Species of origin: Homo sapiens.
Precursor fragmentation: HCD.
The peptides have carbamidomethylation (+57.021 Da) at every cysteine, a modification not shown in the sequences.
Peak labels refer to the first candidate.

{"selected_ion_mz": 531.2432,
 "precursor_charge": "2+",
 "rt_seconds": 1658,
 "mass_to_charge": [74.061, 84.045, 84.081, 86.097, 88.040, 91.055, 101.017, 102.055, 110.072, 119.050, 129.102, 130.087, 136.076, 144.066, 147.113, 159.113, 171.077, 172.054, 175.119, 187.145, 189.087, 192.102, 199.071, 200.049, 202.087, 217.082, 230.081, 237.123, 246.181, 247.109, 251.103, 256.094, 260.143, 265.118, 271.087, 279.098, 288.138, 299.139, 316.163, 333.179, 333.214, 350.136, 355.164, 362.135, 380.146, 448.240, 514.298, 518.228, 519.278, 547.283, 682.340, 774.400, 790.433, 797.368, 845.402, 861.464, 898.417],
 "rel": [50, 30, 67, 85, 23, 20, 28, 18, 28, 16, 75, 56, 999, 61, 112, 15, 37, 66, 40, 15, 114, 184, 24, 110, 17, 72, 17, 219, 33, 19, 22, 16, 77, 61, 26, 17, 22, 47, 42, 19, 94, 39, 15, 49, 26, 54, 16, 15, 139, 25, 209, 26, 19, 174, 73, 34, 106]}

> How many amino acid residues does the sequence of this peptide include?
Length: 9 residues.

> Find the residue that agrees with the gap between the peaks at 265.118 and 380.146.
The residue matching the gap of 115.028 is asparagine (N) with deamidation, residue mass 115.027.

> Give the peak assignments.
147.113	y1 +K
246.181	y2 +V
333.214	y3 +S
448.240	y4 +D
519.278	y5 +A
260.143	y5^2
682.340	y6 +Y
797.368	y7 +N[+0.9840]
898.417	y8 +T
265.118	b2 +YT
380.146	b3 +N[+0.9840]
129.102	y1-18
130.087	y1-17
247.109	b2-18
362.135	b3-18
237.123	a2
189.087	internal-TN[+0.9840]-28
199.071	internal-TN[+0.9840]-18
217.082	internal-TN[+0.9840]
251.103	internal-N[+0.9840]Y-28
279.098	internal-N[+0.9840]Y
350.136	internal-N[+0.9840]YA
74.061	T immonium
84.081	K-17 immonium
88.040	D immonium
136.076	Y immonium

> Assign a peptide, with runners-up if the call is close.
YTN[+0.9840]YADSVK (prob. 0.99)

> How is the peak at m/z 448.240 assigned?
You are looking at y4 at m/z 448.240, which corresponds to the last 4 residues (DSVK), charge 1+.

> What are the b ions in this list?
b2 and b3.

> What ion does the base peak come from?
m/z 136.076 is labelled Y immonium, which refers to the immonium ion of tyrosine.